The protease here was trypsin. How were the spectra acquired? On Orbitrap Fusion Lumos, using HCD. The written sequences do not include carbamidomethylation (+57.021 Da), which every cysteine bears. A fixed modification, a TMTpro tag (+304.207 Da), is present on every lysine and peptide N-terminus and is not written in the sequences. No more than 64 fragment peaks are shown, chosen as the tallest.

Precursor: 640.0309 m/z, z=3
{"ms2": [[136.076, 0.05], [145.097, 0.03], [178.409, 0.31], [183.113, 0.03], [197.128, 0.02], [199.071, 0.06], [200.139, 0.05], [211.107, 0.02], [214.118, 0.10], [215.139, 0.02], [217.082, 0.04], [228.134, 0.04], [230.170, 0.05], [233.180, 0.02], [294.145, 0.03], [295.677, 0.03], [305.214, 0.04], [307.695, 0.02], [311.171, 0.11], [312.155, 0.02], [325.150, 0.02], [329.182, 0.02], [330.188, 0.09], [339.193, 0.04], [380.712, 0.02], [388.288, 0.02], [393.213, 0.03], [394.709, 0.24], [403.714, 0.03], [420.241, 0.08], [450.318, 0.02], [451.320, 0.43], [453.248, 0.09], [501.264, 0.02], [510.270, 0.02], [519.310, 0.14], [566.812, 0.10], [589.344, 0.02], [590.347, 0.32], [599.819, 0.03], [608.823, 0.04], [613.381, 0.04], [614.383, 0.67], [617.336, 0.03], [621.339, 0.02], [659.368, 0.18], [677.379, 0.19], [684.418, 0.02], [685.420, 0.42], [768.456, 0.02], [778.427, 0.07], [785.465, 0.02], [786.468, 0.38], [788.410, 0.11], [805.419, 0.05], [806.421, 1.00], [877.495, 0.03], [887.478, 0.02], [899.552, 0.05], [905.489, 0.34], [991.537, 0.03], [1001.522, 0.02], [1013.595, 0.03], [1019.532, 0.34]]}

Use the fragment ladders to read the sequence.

Given a precursor m/z of 640.0309 and a charge of 3+, the neutral mass equals 1917.071 Da.

For the y series, read from the C-terminus and start from water plus a proton (19.018):
y1 451.320: +432.302 = K(+304.21)
y2 614.383: +163.063 = Y
y3 685.420: +71.037 = A
y4 786.468: +101.048 = T
y5 899.552: +113.084 = L/I
y6 1013.595: +114.043 = N
Last y -> MH+ (whole peptide): 904.48 = unidentified residues

Reading the b ions from the N-terminus, with a proton (1.007) as the start:
b1 420.241: +419.234 = D with the terminal +304.21
b2 519.310: +99.069 = V
b3 590.347: +71.037 = A
b4 677.379: +87.032 = S
b5 806.421: +129.042 = E
b6 905.489: +99.068 = V
b7 1019.532: +114.043 = N

The peptide that matches is DVASEVNLTAYK, with a calculated mass of 1917.070 Da. The ladders do not distinguish L from I.

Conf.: 99%
Interpreted peaks: imm. Y = 136.076, LT-H2O internal = 197.128, SE-H2O internal = 199.071, NL-CO internal = 200.139, VN internal = 214.118, LT internal = 215.139, SE internal = 217.082, NL internal = 228.134, tag ion = 305.214, y_2++ = 307.695, NLT-H2O internal = 311.171, NLT internal = 329.182, b_1 = 420.241, y_1 = 451.320, b_2 = 519.310, b_3 = 590.347, y_2 = 614.383, b_4-H2O = 659.368, b_4 = 677.379, y_3 = 685.420, y_4-H2O = 768.456, a_5 = 778.427, y_4 = 786.468, b_5-H2O = 788.410, b_5 = 806.421, a_6 = 877.495, b_6-H2O = 887.478, y_5 = 899.552, b_6 = 905.489, a_7 = 991.537, b_7-H2O = 1001.522, y_6 = 1013.595, b_7 = 1019.532